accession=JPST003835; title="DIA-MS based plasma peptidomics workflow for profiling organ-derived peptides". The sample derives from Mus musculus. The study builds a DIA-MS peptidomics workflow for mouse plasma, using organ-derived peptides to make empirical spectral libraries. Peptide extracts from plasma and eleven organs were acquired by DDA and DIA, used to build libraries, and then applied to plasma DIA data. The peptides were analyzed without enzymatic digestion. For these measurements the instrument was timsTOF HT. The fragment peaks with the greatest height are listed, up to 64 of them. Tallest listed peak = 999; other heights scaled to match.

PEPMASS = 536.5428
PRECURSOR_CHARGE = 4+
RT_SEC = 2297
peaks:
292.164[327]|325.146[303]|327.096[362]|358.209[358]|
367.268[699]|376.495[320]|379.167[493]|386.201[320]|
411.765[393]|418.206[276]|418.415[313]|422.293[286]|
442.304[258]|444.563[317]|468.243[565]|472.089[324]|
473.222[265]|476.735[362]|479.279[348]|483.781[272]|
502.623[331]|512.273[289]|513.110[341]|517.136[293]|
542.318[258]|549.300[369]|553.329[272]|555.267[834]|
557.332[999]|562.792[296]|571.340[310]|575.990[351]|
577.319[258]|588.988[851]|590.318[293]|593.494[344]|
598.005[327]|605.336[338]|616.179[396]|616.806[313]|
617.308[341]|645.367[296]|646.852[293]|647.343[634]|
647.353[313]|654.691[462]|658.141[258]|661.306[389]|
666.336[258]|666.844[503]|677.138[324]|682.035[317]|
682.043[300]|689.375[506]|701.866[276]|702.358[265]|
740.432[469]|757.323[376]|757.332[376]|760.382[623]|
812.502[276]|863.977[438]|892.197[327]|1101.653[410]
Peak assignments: 418.206 y3 +HVY, 555.267 y4 +H, 757.323 y6 +SD, 379.167 y6^2, 616.806 y10^2, 666.336 y11^2 +V, 444.563 y11^3, 701.866 y12^2 +A, 468.243 y12^3, 605.336 y16^3, 682.035 y18^3 +TE, 557.332 b5, 575.990 b16^3, 654.691 b18^3 +HV, 617.308 y10^2 isotope
Proposed peptide: VTEKVLAAVYKALSDHHVY (99%)
Formula: C99H155N25O28 | Monoisotopic mass: 2142.1473 Da | Precursor error: -2.4 ppm | Intensity explained: 27% | Backbone bonds with an ion: 10 of 18 | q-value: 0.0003